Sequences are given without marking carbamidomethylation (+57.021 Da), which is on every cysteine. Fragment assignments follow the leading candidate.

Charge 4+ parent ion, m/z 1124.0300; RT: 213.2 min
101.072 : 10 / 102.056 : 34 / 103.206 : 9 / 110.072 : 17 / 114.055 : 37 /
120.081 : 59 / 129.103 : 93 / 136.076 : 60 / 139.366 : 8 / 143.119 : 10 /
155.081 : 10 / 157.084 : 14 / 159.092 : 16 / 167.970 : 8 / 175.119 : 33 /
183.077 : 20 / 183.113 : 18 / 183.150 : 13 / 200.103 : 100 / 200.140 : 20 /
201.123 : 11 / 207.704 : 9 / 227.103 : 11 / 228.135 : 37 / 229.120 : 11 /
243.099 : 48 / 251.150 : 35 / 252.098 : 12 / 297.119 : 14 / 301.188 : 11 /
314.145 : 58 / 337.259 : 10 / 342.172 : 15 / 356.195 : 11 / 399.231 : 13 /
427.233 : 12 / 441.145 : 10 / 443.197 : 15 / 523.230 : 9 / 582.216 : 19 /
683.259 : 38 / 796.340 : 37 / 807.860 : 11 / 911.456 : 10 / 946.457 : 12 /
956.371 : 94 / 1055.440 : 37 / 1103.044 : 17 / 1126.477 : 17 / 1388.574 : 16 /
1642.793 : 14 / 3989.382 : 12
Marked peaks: y1 = 175.12; y4 = 582.22; y5 = 683.26; y6 = 796.34; y7 = 956.37; y8 = 1055.44; y9 = 1126.48; y11 = 1388.57; b2 = 200.10; b3 = 314.15; b4 = 427.23; b2-17 = 183.08; b3-17 = 297.12; a4 = 399.23; internal NL-28 = 200.14; internal DI-28 = 201.12; internal PE = 227.10; internal NL = 228.14; internal DI = 229.12; internal QNL = 356.20; internal PMVD = 443.20; imm. Q = 101.07; imm. E = 102.06; imm. F = 120.08
Peptide call: AQNLNPMVDVKVDTEDIEKKPESFFTQFDAVCLTCCSR picked at isotope +1 (confidence 85%)
Formula: C192H303N51O65S4 | Calculated monoisotopic mass: 4491.0855 Da | Intensity explained: 57% | Cleavages seen: 11 of 37 | Protein: SUMO-activating enzyme subunit 1 (SAE1, Q9UBE0) | Location: 99-136 | Order not fixed by the main ion series: A1-Q2, N5-Q27, F28-D29, C35-S37

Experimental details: The sample material stems from Homo sapiens. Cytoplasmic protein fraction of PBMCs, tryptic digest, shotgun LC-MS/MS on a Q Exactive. Experimental condition: material: peripheral blood mononuclear cells; treatment: inflammatory stimulation plus dexamethasone; extract: cytoplasmic proteins. Cleavage enzyme: trypsin. Fragmentation | HCD.